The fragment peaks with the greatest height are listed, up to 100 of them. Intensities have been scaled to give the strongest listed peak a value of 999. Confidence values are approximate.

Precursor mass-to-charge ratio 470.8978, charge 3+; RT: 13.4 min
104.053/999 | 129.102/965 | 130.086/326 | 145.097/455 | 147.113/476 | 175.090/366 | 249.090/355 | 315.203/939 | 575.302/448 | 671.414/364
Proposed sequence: MATM(+15.99)TGMVEKPAK (prob. 35%); MATMTGM(+15.99)VEKPAK (prob. 35%); M(+15.99)ATMTGMVEKPAK (prob. 20%)
Ions assigned for the first candidate: y1 at 147.113; y3 at 315.203; y6 at 671.414; y1-18 at 129.102; y1-17 at 130.086; a2 at 175.090; internal TM(+15.99) at 249.090; imm. M at 104.053

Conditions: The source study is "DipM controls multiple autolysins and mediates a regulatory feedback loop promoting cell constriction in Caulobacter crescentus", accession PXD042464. The sample material stems from Caulobacter vibrioides. Sample details: strain: NA1000 derivative; material: cells; extract: anti-FLAG co-immunoprecipitation after formaldehyde crosslinking. Cleavage enzyme: trypsin. Acquisition: HCD on Q Exactive Plus.